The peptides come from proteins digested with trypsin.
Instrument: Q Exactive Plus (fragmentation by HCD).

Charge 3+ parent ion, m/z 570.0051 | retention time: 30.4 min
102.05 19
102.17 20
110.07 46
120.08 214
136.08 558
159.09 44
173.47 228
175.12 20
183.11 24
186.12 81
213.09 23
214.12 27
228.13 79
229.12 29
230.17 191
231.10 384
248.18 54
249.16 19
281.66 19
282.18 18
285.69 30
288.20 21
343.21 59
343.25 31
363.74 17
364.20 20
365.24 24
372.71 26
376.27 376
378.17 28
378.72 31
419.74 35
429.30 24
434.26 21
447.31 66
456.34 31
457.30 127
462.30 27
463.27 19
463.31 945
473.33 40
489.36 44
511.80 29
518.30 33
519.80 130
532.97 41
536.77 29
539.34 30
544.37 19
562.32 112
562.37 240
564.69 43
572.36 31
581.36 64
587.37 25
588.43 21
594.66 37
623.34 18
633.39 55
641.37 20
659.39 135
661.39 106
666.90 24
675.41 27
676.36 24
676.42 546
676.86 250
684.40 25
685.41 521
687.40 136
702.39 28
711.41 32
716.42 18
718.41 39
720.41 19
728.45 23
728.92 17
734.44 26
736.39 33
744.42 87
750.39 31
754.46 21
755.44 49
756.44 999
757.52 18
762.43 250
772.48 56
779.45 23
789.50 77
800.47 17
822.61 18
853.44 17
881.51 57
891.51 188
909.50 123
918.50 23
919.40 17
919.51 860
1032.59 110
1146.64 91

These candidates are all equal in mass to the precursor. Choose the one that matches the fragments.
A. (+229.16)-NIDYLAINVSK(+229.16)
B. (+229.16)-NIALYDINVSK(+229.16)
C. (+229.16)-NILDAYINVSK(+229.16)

It is C, (+229.16)-NILDAYINVSK(+229.16). The counts of b and y ions that match are 9 for A, 9 for B and 11 for C.

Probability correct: 98%
Peak annotations:
| m/z | ion |
|---|---|
| 756.44 | b5 |
| 463.31 | y2 |
| 919.51 | b6 |
| 136.08 | imm. Y |
| 676.42 | y4 |
| 685.41 | b4 |
| 376.27 | y1 |
| 562.37 | y3 |
| 230.17 | cleaved tag |
| 891.51 | a6 |
| 659.39 | y4-NH3 |
| 457.30 | b2 |
| 1032.59 | b7 |
| 1146.64 | b8 |
| 186.12 | int(NV-CO) |
| 228.13 | int(IN) |
| 789.50 | y5 |
| 772.48 | y5-NH3 |
| 229.12 | int(LD) |
| 214.12 | int(NV) |
| 429.30 | a2 |
| 728.45 | a5 |
| 544.37 | y3-H2O |